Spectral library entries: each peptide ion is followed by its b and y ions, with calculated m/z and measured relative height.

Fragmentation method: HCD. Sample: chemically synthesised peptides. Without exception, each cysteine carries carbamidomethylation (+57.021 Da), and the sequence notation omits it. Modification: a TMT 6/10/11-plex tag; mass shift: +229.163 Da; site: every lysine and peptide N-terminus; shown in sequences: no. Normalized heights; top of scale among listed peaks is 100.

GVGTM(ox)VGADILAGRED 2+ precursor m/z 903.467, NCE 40
moz=263.087, ab=3, id=y(2)
moz=287.192, ab=49, id=b(1)
moz=386.260, ab=35, id=b(2)
moz=419.188, ab=5, id=y(3)
moz=443.282, ab=19, id=b(3)
moz=476.210, ab=10, id=y(4)
moz=544.329, ab=29, id=b(4)
moz=547.247, ab=11, id=y(5)
moz=660.331, ab=10, id=y(6)
moz=691.365, ab=10, id=b(5)
moz=773.415, ab=100, id=y(7)
moz=847.455, ab=3, id=b(7)
moz=888.442, ab=6, id=y(8)
moz=959.479, ab=5, id=y(9)
moz=1016.501, ab=17, id=y(10)
moz=1033.519, ab=11, id=b(9)
moz=1115.569, ab=8, id=y(11)

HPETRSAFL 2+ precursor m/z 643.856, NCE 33
moz=279.170, ab=7, id=y(2)
moz=367.229, ab=73, id=b(1)
moz=460.745, ab=7, id=y(8)^2+
moz=578.309, ab=13, id=b(8)^2+
moz=593.324, ab=13, id=b(3)
moz=694.388, ab=27, id=y(6)
moz=920.484, ab=100, id=y(8)

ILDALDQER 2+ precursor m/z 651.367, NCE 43
moz=175.119, ab=100, id=y(1)
moz=304.162, ab=10, id=y(2)
moz=343.254, ab=50, id=b(1)
moz=432.220, ab=80, id=y(3)
moz=456.338, ab=13, id=b(2)
moz=547.247, ab=5, id=y(4)
moz=571.365, ab=54, id=b(3)
moz=642.402, ab=32, id=b(4)
moz=660.331, ab=3, id=y(5)
moz=731.368, ab=38, id=y(6)
moz=755.486, ab=8, id=b(5)
moz=846.395, ab=6, id=y(7)
moz=870.513, ab=17, id=b(6)
moz=959.479, ab=10, id=y(8)
moz=998.572, ab=2, id=b(7)

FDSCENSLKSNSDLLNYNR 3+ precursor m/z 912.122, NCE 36
moz=175.119, ab=32, id=y(1)
moz=289.162, ab=8, id=y(2)
moz=377.239, ab=14, id=b(1)
moz=452.225, ab=13, id=y(3)
moz=492.266, ab=58, id=b(2)
moz=566.268, ab=15, id=y(4)
moz=579.298, ab=9, id=b(3)
moz=679.352, ab=12, id=y(5)
moz=739.328, ab=11, id=b(4)
moz=770.398, ab=33, id=b(9)^2+
moz=776.918, ab=12, id=y(11)^2+
moz=792.436, ab=83, id=y(6)
moz=813.914, ab=8, id=b(10)^2+
moz=833.460, ab=9, id=y(12)^2+
moz=868.371, ab=18, id=b(5)
moz=870.935, ab=9, id=b(11)^2+
moz=876.976, ab=8, id=y(13)^2+
moz=907.463, ab=10, id=y(7)
moz=914.451, ab=6, id=b(12)^2+
moz=933.997, ab=13, id=y(14)^2+
moz=971.964, ab=100, id=b(13)^2+
moz=982.414, ab=16, id=b(6)
moz=994.495, ab=15, id=y(8)
moz=998.518, ab=6, id=y(15)^2+
moz=1028.506, ab=24, id=b(14)^2+
moz=1069.446, ab=17, id=b(7)
moz=1078.534, ab=4, id=y(16)^2+
moz=1085.049, ab=15, id=b(15)^2+
moz=1108.538, ab=14, id=y(9)
moz=1122.050, ab=35, id=y(17)^2+
moz=1142.070, ab=17, id=b(16)^2+
moz=1179.563, ab=13, id=y(18)^2+
moz=1182.530, ab=12, id=b(8)
moz=1195.570, ab=35, id=y(10)
moz=1223.602, ab=4, id=b(17)^2+
moz=1280.623, ab=31, id=b(18)^2+
moz=1552.828, ab=5, id=y(11)
moz=1665.912, ab=3, id=y(12)

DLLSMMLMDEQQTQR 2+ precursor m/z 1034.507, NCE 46
moz=175.119, ab=18, id=y(1)
moz=303.178, ab=5, id=y(2)
moz=345.197, ab=100, id=b(1)
moz=404.225, ab=3, id=y(3)
moz=458.281, ab=26, id=b(2)
moz=532.284, ab=2, id=y(4)
moz=571.365, ab=13, id=b(3)
moz=658.397, ab=15, id=b(4)
moz=660.342, ab=3, id=y(5)
moz=789.438, ab=9, id=b(5)
moz=920.478, ab=4, id=b(6)

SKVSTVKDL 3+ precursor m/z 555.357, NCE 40
moz=132.102, ab=2, id=y(1)
moz=247.129, ab=4, id=y(2)
moz=317.202, ab=30, id=b(1)
moz=337.734, ab=57, id=b(2)^2+
moz=387.268, ab=57, id=b(3)^2+
moz=430.784, ab=57, id=b(4)^2+
moz=446.271, ab=7, id=y(6)^2+
moz=481.308, ab=100, id=b(5)^2+
moz=530.842, ab=50, id=b(6)^2+
moz=604.387, ab=65, id=y(3)
moz=674.434, ab=33, id=y(8)^2+
moz=703.455, ab=39, id=y(4)
moz=773.529, ab=11, id=b(3)
moz=804.503, ab=28, id=y(5)
moz=860.561, ab=11, id=b(4)
moz=891.535, ab=41, id=y(6)
moz=961.608, ab=17, id=b(5)
moz=990.603, ab=17, id=y(7)
moz=1060.677, ab=13, id=b(6)

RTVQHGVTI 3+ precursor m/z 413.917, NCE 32
moz=132.102, ab=11, id=y(1)
moz=233.150, ab=15, id=y(2)
moz=357.727, ab=7, id=b(4)^2+
moz=426.256, ab=16, id=b(5)^2+
moz=454.767, ab=100, id=b(6)^2+
moz=504.301, ab=23, id=b(7)^2+
moz=554.825, ab=7, id=b(8)^2+
moz=586.387, ab=1, id=b(3)
moz=714.446, ab=3, id=b(4)